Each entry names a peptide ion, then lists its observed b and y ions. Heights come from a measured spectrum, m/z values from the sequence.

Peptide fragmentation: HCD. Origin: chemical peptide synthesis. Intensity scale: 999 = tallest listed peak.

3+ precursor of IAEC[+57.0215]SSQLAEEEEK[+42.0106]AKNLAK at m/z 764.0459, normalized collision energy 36
147.113 250 y1
185.128 999 b2
218.150 310 y2
314.171 240 b3
331.234 140 y3
407.761 30 y7^2
445.277 310 y4
472.282 20 y8^2
474.202 30 b4
536.803 60 y9^2
561.234 20 b5
573.372 360 y5
601.325 80 y10^2
644.409 380 y6
665.846 80 y11^2
701.365 250 y12^2
757.907 170 y13^2
776.324 140 b7
814.515 290 y7
865.452 70 y15^2
889.408 20 b8
908.968 100 y16^2
943.557 200 y8
980.452 30 b17^2
988.983 80 y17^2
1053.505 70 y18^2
1072.600 250 y9
1089.023 30 y19^2
1089.488 20 b10
1201.642 280 y10
1330.685 300 y11
1401.722 470 y12
1514.806 130 y13

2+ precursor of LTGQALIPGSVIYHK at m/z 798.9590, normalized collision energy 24
147.113 20 y1
215.139 30 b2
284.172 20 y2
400.219 50 b4
447.235 50 y3
471.256 70 b5
584.340 170 b6
691.893 70 y13^2
697.424 230 b7
803.441 20 y7
900.494 999 y8
1013.578 210 y9
1126.662 140 y10
1197.699 90 y11

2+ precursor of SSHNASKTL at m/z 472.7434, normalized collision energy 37
132.102 559 y1
233.150 999 y2
312.130 709 b3
361.245 150 y3
385.711 260 y7^2
407.196 110 b8^2
426.173 679 b4
497.210 559 b5
519.314 160 y5
584.242 340 b6
633.357 170 y6
712.337 160 b7

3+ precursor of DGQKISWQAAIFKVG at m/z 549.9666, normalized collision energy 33
173.056 250 b2
175.108 150 y2
282.181 240 y5^2
301.114 280 b3
303.203 739 y3
353.218 50 y7^2
408.206 250 b7^2
429.209 210 b4
450.271 999 y4
472.235 410 b8^2
507.754 340 b9^2
542.293 450 b5
563.355 589 y5
629.325 799 b6
634.392 629 y6
705.429 639 y7
815.405 450 b7
833.488 70 y8
943.463 110 b8
1014.500 60 b9

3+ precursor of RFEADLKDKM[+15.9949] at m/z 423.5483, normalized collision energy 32
166.053 100 y1
269.139 50 y4^2
294.148 70 y2
304.177 70 b2
325.681 230 y5^2
409.175 220 y3
433.219 210 b3
488.248 50 b8^2
504.257 130 b4
537.270 270 y4
552.296 30 b9^2
619.283 999 b5
650.354 30 y5
732.367 70 b6
765.381 10 y6
860.462 30 b7
975.489 20 b8

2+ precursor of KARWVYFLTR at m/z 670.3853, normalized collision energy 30
175.119 999 y1
276.167 90 y2
356.240 400 b3
476.264 110 b7^2
570.819 230 y8^2
583.329 120 b9^2
606.338 90 y9^2
699.382 160 y5
798.451 160 y6
951.520 180 b7
984.530 599 y7
1064.604 230 b8
1165.652 230 b9

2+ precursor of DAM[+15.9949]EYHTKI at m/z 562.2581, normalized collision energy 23
187.071 200 b2
260.197 400 y2
334.107 400 b3
361.245 400 y3
463.149 200 b4
469.226 999 y7^2
496.711 999 b8^2
498.303 400 y4
504.745 599 y8^2
661.367 200 y5
763.272 400 b6
790.409 599 y6
864.319 200 b7
937.445 200 y7

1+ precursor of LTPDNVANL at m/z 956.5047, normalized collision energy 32
215.139 176 b2
246.145 88 y2
317.182 88 y3
541.262 118 b5
640.330 411 b6
711.367 206 b7
742.373 999 y7
825.410 118 b8
843.421 118 y8